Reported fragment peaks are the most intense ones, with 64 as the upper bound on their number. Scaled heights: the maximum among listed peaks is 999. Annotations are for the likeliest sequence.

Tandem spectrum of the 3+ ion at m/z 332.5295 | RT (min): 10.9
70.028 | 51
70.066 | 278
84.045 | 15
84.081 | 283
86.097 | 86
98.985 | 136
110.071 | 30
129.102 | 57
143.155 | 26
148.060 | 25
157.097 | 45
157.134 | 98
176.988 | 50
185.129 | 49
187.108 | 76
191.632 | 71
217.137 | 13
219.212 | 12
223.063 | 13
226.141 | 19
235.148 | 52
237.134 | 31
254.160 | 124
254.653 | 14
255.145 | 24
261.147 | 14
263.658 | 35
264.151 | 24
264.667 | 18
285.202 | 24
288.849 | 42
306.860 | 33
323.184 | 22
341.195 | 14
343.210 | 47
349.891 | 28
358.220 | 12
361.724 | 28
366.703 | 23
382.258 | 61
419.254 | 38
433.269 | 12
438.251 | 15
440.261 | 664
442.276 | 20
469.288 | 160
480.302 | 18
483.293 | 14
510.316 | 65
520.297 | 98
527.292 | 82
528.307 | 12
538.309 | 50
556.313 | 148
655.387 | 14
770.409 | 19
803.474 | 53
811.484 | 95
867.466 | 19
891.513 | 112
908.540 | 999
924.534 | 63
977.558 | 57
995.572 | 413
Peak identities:
y8	908.54
y4	440.26
prec	995.57
imm. K-NH3	84.08
imm. P	70.07
b4	469.29
int(PR)	254.16
y8-NH3	891.51
y7	811.48
y5	527.29
y2	187.11
int(PRK)	382.26
b4(2+)	235.15
b5-H2O	538.31
y3	343.21
a2	157.10
int(RK)	285.20
y5(2+)	264.15
y5-H2O(2+)	255.15
b3-H2O	323.18
b4-H2O(2+)	226.14
b3	341.20
y6	655.39
Assignment: SPRKSPRPA - confident, 99%
Molecular formula: C42H74N16O12
Theoretical neutral mass: 994.5672 Da
Explained intensity: 69%
Bonds covered: 7 of 8
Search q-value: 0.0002
Protein match: Protein PAXX (PAXX, Q9BUH6)
Neutral mass: 994.567 Da

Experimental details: The analysed material came from Homo sapiens. Recorded for this sample: extract: MHC class I immunoprecipitated peptides. Protease digestion: not performed. Recorded on orbitrap.